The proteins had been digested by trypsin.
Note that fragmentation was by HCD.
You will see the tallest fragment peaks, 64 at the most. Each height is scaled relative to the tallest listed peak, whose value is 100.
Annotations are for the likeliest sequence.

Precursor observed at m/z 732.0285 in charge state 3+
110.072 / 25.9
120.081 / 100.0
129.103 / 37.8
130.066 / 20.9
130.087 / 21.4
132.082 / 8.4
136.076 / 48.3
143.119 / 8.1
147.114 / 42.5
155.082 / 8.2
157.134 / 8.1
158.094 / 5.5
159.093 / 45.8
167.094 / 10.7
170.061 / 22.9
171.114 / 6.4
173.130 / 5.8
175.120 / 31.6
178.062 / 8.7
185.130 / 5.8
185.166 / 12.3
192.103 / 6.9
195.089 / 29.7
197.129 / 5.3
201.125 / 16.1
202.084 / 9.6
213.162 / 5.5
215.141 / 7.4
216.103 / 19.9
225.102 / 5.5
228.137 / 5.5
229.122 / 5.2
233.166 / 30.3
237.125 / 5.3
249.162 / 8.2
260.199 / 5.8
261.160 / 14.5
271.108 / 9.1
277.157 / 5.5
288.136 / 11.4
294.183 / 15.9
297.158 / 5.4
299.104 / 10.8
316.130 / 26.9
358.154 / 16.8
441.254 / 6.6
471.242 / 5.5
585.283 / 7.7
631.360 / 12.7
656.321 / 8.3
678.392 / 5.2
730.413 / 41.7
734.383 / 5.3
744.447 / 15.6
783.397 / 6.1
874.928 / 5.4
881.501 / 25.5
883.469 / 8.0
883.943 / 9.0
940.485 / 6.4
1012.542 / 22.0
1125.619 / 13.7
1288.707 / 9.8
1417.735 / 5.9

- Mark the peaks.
  * 175.120 = y1
* 631.360 = y6
* 744.447 = y7
* 881.501 = y8
* 441.254 = y8 2+
* 1012.542 = y9
* 1125.619 = y10
* 1288.707 = y11
* 1417.735 = y12
* 316.130 = b2
* 158.094 = y1-NH3
* 874.928 = y15-NH3 2+
* 288.136 = a2
* 157.134 = LA-CO internal
* 173.130 = IS-CO internal
* 185.130 = LA internal
* 197.129 = TL-H2O internal
* 201.125 = IS internal
* 202.084 = SN internal
* 215.141 = TL internal
* 228.137 = LN internal
* 249.162 = YL-CO internal
* 277.157 = YL internal
* 110.072 = Imm-H
* 120.081 = Imm-F
* 136.076 = Imm-Y
* 159.093 = Imm-W

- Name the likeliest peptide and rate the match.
  WEISNFEYLMHLNTLAGR (prob. 0.99)

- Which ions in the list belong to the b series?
  b2.

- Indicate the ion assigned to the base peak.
  m/z 120.081 is identified as Imm-F, representing the immonium ion of phenylalanine.